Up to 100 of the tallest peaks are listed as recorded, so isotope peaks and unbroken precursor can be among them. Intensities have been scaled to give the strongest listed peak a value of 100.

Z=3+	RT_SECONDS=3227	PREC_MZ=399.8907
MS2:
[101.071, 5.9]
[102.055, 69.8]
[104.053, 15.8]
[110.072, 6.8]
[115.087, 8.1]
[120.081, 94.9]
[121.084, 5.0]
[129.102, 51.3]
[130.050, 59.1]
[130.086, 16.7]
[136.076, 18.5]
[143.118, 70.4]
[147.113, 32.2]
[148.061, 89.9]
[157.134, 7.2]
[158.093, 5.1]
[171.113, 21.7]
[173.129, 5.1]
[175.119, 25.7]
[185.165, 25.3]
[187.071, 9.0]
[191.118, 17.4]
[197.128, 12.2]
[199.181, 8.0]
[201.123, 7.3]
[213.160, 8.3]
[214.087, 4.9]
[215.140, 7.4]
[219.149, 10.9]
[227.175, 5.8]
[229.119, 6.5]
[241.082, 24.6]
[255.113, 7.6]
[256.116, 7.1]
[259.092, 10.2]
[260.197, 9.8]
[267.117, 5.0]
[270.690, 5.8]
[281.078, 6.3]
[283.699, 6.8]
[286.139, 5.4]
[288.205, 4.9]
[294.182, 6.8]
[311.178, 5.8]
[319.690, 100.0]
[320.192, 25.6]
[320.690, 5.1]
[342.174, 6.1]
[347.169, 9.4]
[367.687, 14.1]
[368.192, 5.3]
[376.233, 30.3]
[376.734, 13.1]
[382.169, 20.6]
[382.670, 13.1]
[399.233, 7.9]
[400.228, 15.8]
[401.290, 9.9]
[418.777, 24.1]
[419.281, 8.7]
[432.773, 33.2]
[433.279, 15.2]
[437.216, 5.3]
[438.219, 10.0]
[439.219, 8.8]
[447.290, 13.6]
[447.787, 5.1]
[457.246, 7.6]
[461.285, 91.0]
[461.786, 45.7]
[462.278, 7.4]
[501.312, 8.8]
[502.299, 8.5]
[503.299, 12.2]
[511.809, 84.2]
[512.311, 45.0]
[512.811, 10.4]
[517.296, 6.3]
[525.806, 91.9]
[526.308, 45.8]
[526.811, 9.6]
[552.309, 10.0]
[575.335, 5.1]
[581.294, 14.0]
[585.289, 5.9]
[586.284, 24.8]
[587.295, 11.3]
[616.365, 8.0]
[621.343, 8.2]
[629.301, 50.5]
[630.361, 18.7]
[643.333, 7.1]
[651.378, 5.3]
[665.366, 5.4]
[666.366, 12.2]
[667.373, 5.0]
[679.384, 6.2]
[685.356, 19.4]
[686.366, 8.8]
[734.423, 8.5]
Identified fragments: 319.690 b5^2+, 525.806 b9^2+, 461.285 b8^2+, 148.061 y1, 102.055 immonium E, 130.050 y1-H2O, 526.308 b9^2+ M+1, 461.786 b8^2+ M+1, 432.773 b7^2+, 376.233 b6^2+, 320.192 b5^2+ M+1, 433.279 b7^2+ M+1, 376.734 b6^2+ M+1, 259.092 y2-H2O, 526.811 b9^2+ M+2, 734.423 b6-NH3, 621.343 b5-NH3, 517.296 b9-NH3^2+, 311.178 b5-NH3^2+, 320.690 b5^2+ M+2
Rank 1: RLRPDLLGEE (prob. 98%)
Modifications: none | Error: -0.9 ppm | Explained intensity: 39% | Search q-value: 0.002 | Protein: tRNA (guanine-N(1)-)-methyltransferase (trmD, A0A412PE61) | Protein positions: 217-226 | Observed mass: 1196.650 Da | Order not fixed by the main ion series: R1-D5

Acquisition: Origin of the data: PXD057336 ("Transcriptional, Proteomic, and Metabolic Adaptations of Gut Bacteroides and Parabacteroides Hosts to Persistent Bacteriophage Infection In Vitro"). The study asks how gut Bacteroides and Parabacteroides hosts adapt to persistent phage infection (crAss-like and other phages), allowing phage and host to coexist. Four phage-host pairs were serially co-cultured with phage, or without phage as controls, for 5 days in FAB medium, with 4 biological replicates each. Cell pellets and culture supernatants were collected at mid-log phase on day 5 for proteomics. The digestion used trypsin. Instrument = Orbitrap Exploris 480; fragmentation = HCD.